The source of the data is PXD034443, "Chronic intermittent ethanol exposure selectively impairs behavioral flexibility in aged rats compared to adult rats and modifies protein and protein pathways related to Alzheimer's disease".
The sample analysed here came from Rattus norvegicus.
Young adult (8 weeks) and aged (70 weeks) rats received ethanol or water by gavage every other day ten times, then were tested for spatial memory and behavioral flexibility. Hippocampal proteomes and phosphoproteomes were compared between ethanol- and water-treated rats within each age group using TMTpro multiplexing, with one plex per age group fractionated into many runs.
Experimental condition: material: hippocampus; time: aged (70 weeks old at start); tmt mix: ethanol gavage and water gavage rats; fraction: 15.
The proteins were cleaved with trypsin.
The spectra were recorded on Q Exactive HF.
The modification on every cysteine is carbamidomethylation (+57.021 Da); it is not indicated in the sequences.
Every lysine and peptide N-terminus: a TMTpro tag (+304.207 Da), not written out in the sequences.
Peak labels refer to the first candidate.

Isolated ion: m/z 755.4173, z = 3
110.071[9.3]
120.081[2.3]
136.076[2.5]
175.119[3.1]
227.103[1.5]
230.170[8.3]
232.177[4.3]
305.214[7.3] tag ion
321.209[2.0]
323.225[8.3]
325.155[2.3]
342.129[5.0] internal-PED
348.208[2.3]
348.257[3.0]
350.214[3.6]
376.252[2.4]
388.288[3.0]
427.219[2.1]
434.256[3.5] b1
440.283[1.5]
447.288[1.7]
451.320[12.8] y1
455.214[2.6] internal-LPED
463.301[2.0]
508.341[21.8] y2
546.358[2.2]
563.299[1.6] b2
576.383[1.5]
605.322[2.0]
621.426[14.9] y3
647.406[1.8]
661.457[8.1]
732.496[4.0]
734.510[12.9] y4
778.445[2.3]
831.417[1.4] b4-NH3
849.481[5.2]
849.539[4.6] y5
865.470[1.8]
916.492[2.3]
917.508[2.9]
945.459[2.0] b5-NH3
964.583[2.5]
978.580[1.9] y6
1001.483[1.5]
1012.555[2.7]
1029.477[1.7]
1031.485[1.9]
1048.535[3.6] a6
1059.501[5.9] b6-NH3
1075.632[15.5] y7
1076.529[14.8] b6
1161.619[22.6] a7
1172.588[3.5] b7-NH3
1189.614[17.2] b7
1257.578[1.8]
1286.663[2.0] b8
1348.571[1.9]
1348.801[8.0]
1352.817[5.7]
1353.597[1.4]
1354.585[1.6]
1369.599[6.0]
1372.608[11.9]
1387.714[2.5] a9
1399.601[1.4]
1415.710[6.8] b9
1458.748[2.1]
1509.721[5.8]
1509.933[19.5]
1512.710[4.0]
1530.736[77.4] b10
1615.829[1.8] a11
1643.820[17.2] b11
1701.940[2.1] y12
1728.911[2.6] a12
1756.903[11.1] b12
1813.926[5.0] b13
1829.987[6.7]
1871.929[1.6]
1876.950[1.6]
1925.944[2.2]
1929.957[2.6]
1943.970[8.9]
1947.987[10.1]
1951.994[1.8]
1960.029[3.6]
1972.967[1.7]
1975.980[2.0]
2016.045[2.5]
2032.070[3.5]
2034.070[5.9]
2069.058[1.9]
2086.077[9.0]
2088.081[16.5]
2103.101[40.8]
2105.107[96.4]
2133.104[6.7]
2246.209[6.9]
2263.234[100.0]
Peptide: EERENNLPEDILGK (prob. 99%)
Mods: only the fixed ones
Calculated mass: 2263.2305 Da
Error: -0.2 ppm
Explained intensity: 37%
Backbone bonds with an ion: 10 of 13
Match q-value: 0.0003
Protein match: Disks large-associated protein 1 (Dlgap1, P97836)
Protein's organism: Rattus norvegicus
Observed mass: 2263.230 Da
Order taken from the database: R3-N6